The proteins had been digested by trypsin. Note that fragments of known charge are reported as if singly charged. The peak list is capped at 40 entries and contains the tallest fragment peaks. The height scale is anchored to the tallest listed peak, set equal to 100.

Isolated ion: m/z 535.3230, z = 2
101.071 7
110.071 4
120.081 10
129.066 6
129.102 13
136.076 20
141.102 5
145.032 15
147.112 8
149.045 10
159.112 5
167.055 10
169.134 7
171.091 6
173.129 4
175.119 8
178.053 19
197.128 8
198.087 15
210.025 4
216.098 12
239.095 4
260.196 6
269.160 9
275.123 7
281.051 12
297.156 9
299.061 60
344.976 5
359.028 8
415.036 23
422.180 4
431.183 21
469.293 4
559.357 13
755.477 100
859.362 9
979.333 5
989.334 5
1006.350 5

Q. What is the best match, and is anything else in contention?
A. GASVPVVATLR
Assignment confidence: 99%

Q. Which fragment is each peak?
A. 755.477 y7, 198.087 b3-H2O, 559.357 y5, 216.098 b3, 297.156 b4-H2O, 175.119 y1, 101.071 a2, 129.066 b2

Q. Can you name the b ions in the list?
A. b2 and b3.

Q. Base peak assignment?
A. Identity of m/z 755.477: y7 - the last 7 residues (PVVATLR), charge 1+.

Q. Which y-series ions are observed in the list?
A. y1, y5 and y7.

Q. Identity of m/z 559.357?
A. The signal at m/z 559.357 corresponds to y5, namely the last 5 residues (VATLR), charge 1+.